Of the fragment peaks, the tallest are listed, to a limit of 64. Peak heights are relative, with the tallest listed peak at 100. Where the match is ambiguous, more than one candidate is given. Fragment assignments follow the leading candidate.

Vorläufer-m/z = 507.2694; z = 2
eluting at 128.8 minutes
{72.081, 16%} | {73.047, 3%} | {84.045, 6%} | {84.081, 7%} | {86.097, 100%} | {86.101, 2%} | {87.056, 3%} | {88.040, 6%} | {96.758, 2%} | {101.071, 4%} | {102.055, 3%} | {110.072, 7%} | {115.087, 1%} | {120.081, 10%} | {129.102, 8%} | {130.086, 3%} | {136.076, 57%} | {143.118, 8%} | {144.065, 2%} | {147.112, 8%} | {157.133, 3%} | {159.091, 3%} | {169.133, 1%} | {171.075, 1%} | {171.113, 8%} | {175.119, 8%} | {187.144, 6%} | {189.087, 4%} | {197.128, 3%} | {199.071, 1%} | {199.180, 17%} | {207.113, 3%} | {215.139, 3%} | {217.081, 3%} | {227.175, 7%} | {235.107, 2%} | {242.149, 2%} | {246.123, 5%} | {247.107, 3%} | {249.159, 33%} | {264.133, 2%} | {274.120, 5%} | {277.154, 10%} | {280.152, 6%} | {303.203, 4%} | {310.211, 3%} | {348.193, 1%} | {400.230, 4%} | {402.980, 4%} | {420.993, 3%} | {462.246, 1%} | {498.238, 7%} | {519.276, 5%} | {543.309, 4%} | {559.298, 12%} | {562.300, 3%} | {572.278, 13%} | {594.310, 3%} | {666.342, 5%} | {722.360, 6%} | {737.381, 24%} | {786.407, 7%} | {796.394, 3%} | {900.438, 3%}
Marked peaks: imm. V = 72.081, imm. E-H2O = 84.045, imm. K-NH3 = 84.081, imm. L/I = 86.097, imm. E = 102.055, imm. F = 120.081, y1-H2O = 129.102, y1-NH3 = 130.086, imm. Y = 136.076, y1 = 147.112, int. SE-CO = 189.087, int. SE-H2O = 199.071, int. YA-CO = 207.113, int. SE = 217.081, int. YA = 235.107, a2 = 249.159, b2 = 277.154, y3 = 303.203, b3 = 348.193, y5 = 519.276, y6 = 666.342, y7 = 737.381, y8 = 900.438
Top hit: LYAFSEGVK
Est. probability: 0.99
Mods: none
Precursor mass error: +1.3 ppm
Bond coverage: 6 of 8
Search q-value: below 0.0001
Protein match: UBC core domain-containing protein (TRIADDRAFT_37524, B3RUZ6)
Neutral mass: 1012.524 Da
Residues the ladder does not order: S5-E6, G7-V8

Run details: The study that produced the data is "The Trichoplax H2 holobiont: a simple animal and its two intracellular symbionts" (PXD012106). The biological source of the sample is Trichoplax sp. H2. Sample conditions: material: whole animals. Digestion was done with trypsin. Tandem mass spectra were obtained on Q Exactive by means of HCD fragmentation.